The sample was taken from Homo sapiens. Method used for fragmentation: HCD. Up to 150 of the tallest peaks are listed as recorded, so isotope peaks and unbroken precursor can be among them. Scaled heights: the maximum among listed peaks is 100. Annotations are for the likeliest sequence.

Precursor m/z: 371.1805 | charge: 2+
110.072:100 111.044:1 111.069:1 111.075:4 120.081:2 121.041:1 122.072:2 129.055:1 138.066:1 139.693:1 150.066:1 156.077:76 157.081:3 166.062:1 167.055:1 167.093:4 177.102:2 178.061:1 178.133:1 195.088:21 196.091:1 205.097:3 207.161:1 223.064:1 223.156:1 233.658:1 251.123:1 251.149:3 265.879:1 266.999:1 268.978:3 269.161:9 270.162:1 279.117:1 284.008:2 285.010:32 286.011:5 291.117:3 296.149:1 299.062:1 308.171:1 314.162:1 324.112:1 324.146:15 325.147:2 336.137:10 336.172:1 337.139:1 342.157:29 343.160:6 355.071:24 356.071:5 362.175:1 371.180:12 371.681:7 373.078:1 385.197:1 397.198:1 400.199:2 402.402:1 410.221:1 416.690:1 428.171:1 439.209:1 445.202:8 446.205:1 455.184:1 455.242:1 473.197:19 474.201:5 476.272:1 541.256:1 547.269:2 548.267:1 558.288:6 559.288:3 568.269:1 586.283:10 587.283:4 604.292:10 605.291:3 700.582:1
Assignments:
156.077,y1 +H
269.161,y2 +L
400.199,y3 +M
547.269,y4 +F
604.292,y5 +G
195.088,b2 +HG
342.157,b3 +F
473.197,b4 +M
586.283,b5 +L
138.066,y1-H2O
251.149,y2-H2O
324.146,b3-H2O
455.184,b4-H2O
568.269,b5-H2O
167.093,a2
314.162,a3
445.202,a4
558.288,a5
362.175,precursor-H2O 2+
371.180,precursor 2+
177.102,int(GF-CO)
205.097,int(GF)
251.123,int(FM-CO)
279.117,int(FM)
336.137,int(GFM)
110.072,imm. H
120.081,imm. F
111.075,imm. H isotope
157.081,y1 isotope
196.091,b2 isotope
270.162,y2 isotope
325.147,b3-H2O isotope
337.139,int(GFM) isotope
343.160,b3 isotope
371.681,precursor 2+ isotope
446.205,a4 isotope
474.201,b4 isotope
548.267,y4 isotope
559.288,a5 isotope
587.283,b5 isotope
605.291,y5 isotope
First choice: HGFMLH
ID confidence: 98%
Monoisotopic mass: 740.3428 Da | Precursor mass error: +4.9 ppm | Matched intensity: 80% | Backbone bonds with an ion: 5 of 5 | From protein: DDB1- and CUL4-associated factor 15 (DCAF15, Q66K64)